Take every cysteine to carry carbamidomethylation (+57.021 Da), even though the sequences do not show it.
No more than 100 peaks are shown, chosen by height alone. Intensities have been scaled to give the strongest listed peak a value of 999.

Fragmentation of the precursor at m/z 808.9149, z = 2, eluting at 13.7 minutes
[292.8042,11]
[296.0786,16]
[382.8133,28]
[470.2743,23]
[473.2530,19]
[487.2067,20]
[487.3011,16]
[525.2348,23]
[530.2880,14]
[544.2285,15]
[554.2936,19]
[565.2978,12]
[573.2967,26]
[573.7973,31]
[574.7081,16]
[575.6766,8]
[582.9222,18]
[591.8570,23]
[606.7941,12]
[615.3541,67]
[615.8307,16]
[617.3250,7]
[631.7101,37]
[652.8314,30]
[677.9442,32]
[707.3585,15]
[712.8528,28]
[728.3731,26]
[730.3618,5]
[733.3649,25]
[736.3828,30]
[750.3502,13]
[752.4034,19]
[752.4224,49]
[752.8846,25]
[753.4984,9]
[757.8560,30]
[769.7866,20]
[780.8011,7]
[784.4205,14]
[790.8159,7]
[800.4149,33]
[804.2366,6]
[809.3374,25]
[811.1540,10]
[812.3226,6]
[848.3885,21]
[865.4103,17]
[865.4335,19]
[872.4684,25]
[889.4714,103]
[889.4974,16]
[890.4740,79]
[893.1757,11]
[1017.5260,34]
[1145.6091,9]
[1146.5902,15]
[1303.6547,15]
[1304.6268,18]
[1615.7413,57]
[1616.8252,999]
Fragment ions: 487.3011 = y4, 615.3541 = y5 +Q, 889.4714 = y7 +HH, 1017.5260 = y8 +Q, 573.2967 = y9 2+ +Q, 1303.6547 = y11 +SA, 865.4103 = b8, 470.2743 = y4-NH3, 848.3885 = b8-NH3, 712.8528 = b13-H2O 2+, 1616.8252 = precursor, 573.7973 = y9 2+ isotope, 890.4740 = y7 isotope
Leading candidate: LAESAQQHHQAQLR
Match confidence: firm, 99%
Elemental formula: C67H109N25O22; Precursor error: -1.6 ppm; Share of listed intensity explained: 61%; Backbone bonds with an ion: 7 of 13; From protein: histidine kinase (CCNA_03272, A0A0H3CB79); Location: 261-274; Taxon: Caulobacter vibrioides; Order not fixed by the main ion series: L1-E3, S4-A5, A11-R14

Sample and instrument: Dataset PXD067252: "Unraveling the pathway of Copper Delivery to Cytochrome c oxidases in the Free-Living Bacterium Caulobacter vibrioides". Origin (species): Caulobacter vibrioides NA1000. Proteolytic enzyme: trypsin. Run on timsTOF Pro.